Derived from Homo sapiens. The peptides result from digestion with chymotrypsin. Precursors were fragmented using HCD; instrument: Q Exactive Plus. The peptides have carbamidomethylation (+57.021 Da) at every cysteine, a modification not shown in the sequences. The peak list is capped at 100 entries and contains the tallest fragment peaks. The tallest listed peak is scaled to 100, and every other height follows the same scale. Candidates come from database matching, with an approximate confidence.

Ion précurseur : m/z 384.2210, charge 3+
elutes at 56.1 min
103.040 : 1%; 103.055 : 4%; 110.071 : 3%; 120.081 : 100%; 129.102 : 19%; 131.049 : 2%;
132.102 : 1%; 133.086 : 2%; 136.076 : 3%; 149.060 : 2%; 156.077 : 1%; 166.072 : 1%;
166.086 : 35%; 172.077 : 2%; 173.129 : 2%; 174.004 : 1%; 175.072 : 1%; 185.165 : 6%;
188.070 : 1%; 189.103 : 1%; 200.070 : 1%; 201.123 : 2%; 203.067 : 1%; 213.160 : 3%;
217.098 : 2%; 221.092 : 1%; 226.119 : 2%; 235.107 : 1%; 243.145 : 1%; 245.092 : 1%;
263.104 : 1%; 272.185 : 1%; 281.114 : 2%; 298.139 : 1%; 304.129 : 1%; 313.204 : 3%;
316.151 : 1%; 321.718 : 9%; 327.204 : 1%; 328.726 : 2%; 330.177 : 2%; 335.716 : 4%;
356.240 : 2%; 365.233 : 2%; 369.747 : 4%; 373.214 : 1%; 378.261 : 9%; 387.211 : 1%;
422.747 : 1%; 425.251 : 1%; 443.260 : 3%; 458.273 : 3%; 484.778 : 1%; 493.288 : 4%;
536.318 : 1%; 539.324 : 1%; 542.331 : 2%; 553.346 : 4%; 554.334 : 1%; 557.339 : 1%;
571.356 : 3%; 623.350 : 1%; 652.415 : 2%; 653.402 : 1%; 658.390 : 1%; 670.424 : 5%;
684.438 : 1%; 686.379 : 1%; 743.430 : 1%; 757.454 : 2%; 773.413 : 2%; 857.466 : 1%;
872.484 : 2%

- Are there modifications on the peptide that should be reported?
  None to report.

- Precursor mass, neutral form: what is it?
  1149.641 Da, from (m/z − 1.00728) × 3.

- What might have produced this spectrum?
  KNSKIVISDF (prob. 0.99)

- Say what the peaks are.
  120.081 imm(F)
166.086 y1
185.165 int(IV-CO)
670.424 b6
335.716 b6(2+)
553.346 b5-H2O
493.288 b9(2+)
571.356 b5
458.273 b4
213.160 int(IV)
443.260 int(NSKI)
201.123 int(IS)
281.114 y2
226.119 b2-NH3
173.129 int(IS-CO)
652.415 b6-H2O
330.177 b3
203.067 int(SD)
327.204 b6-NH3(2+)
653.402 b6-NH3
554.334 b5-NH3
316.151 int(ISD)
298.139 int(ISD-H2O)
484.778 b9-NH3(2+)
263.104 y2-H2O
175.072 int(SD-CO)
243.145 b2

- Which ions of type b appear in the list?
  b2, b3, b4, b5, b6 and b9.

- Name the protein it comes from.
  CaM kinase-like vesicle-associated protein (CAMKV, Q8NCB2), residues 158 to 167.